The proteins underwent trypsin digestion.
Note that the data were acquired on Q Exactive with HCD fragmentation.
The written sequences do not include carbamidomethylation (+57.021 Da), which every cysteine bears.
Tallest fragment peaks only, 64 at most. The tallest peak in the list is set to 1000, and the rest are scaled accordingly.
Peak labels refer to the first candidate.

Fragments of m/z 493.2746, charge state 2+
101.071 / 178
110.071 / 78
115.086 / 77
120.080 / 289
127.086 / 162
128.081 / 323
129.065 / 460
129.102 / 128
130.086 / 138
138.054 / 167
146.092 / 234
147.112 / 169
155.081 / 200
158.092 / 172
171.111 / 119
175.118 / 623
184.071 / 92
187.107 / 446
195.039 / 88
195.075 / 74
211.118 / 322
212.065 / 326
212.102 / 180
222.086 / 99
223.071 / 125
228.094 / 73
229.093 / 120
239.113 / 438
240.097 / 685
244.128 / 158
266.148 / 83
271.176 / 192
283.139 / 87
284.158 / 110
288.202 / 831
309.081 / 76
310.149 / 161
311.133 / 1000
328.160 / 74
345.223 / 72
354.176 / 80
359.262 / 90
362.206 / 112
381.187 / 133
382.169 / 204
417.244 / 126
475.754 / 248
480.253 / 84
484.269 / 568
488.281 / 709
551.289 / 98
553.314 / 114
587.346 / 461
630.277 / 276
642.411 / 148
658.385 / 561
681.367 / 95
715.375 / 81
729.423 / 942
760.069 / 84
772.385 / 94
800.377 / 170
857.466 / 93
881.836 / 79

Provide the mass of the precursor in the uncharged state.
That works out to 984.535 Da: (m/z − 1.00728) × 2.

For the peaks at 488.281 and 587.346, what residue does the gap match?
The residue matching the gap of 99.065 is valine (V), residue mass 99.068.

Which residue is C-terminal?
Arginine, R.

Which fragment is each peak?
175.118 is y1 +R, 288.202 is y2 +L, 417.244 is y3 +E, 488.281 is y4 +A, 587.346 is y5 +V, 658.385 is y6 +A, 729.423 is y7 +A, 328.160 is b3 +QQA, 158.092 is y1-NH3, 271.176 is y2-NH3, 239.113 is b2-H2O, 240.097 is b2-NH3, 310.149 is b3-H2O, 311.133 is b3-NH3, 381.187 is b4-H2O, 382.169 is b4-NH3, 480.253 is b5-H2O, 551.289 is b6-H2O, 101.071 is a1, 484.269 is p-H2O(2+), 171.111 is int(AV)

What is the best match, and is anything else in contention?
QQAAVAELR (confidence 0.99)

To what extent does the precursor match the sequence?
The deviation from the calculated m/z of 493.2749 is -0.6 ppm.

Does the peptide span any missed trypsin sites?
No.

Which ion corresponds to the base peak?
m/z 311.133 corresponds to b3-NH3, i.e. the first 3 residues (QQA), charge 1+ after loss of ammonia.

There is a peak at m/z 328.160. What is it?
m/z 328.160 is b3: the first 3 residues (QQA), charge 1+.